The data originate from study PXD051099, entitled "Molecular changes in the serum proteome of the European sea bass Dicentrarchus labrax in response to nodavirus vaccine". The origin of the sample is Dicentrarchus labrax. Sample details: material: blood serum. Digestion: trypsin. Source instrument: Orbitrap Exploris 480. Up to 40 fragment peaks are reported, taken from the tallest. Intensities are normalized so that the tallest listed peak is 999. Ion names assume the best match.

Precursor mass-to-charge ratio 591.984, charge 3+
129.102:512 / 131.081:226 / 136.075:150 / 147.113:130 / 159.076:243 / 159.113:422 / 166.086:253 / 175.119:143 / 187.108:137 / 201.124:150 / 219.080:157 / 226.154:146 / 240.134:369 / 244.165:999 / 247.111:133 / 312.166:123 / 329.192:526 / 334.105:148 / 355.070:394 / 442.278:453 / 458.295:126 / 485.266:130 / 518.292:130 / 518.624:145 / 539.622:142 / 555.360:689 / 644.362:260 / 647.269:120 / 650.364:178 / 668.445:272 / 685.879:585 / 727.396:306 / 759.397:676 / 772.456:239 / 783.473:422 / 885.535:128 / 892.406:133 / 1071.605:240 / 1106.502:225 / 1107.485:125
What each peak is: [(136.08, "Y immonium"), (175.12, "y1+"), (240.13, "b2-H2O+"), (312.17, "y3-NH3+"), (329.19, "y3+"), (442.28, "y4+"), (555.36, "y5+"), (647.27, "b5-H2O+"), (668.45, "y6+"), (685.88, "y12-NH3++"), (783.47, "y7+"), (892.41, "b7+"), (1106.50, "b9+")]
Rank 1: EKEYDLNVDILLPGR (very strong)
Modified residues: none
Chemical formula: C79H128N20O26
Monoisotopic mass: 1772.9309 Da
Intensity explained: 38%
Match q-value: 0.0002
Protein: Complement component c3-1 (C3, F8R8R0)
Species: Dicentrarchus labrax
Observed mass: 1772.930 Da
Order taken from the database: E1-N7, P13-G14
Apparently also in the isolation window: ASVM(ox)ADIDALKADITPK/3 at m/z 592.31, with y1+ 147.11, b2+ 159.08, y2+ 244.17, y4+ 458.30, y6+ 644.36, y7+ 772.46, y8+ 885.54, y10+ 1071.61